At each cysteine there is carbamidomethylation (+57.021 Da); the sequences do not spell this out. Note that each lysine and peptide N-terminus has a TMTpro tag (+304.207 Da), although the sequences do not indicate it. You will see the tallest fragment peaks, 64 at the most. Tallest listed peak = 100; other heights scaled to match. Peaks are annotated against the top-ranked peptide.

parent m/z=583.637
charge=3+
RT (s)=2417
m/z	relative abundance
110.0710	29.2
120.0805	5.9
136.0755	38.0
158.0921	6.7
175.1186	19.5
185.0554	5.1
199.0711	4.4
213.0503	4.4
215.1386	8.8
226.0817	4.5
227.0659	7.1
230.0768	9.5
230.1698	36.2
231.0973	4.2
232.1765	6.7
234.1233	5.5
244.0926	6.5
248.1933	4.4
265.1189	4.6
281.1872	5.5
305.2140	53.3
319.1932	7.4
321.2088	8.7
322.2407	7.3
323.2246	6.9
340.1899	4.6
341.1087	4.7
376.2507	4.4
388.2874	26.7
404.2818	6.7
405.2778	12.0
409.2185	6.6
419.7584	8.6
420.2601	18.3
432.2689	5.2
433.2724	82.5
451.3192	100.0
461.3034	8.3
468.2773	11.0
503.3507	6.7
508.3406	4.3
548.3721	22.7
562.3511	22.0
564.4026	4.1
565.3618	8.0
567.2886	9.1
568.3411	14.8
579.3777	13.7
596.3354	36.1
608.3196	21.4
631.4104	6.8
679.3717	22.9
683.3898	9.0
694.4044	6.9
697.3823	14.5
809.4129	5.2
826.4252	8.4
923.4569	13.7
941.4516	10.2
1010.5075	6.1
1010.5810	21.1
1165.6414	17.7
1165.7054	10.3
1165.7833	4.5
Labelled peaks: y1 +K = 451.3192, y2 +Q = 579.3777, y3 +D = 694.4044, b1 +Q = 433.2724, b2 +Y = 596.3354, b3 +T = 697.3823, b4 +E = 826.4252, b5 +D = 941.4516, y2-17 = 562.3511, b3-18 = 679.3717, a1 = 405.2778, a2 = 568.3411, internal-DN = 230.0768, internal-TE = 231.0973, internal-DQ = 244.0926, internal-YT = 265.1189, immonium Y = 136.0755, cleaved tag = 305.2140
Sequences that fit:
1. QYTEDNDQK, probability 99%
Modifications: only the fixed ones
From protein: GATOR2 complex protein MIOS (Mios, Q8VE19)
Order taken from the database: none

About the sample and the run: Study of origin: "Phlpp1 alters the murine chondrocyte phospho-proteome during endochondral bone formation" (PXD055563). The sample comes from Mus musculus. The study asks whether the phosphatases Phlpp1 and Phlpp2 regulate endochondral ossification and how their loss changes chondrocyte signaling. Chondrocytes from wild type, Phlpp1-/-, Phlpp2-/- and Phlpp1/2 double knockout mice were profiled by TMTpro-multiplexed total and phospho-proteomics, alongside transcriptomics. Cell lysis in SDS/TEAB, S-trap trypsin digestion, TMTpro labelling, basic pH fractionation into 12 concatenated fractions; part analysed as total proteome, rest Fe-NTA phosphopeptide enriched; nanoLC C18 120 min gradient, Orbitrap Eclipse DDA. Experimental condition: material: chondrocytes; extract: total protein (unenriched); fraction: 04. Protein digestion was performed with trypsin.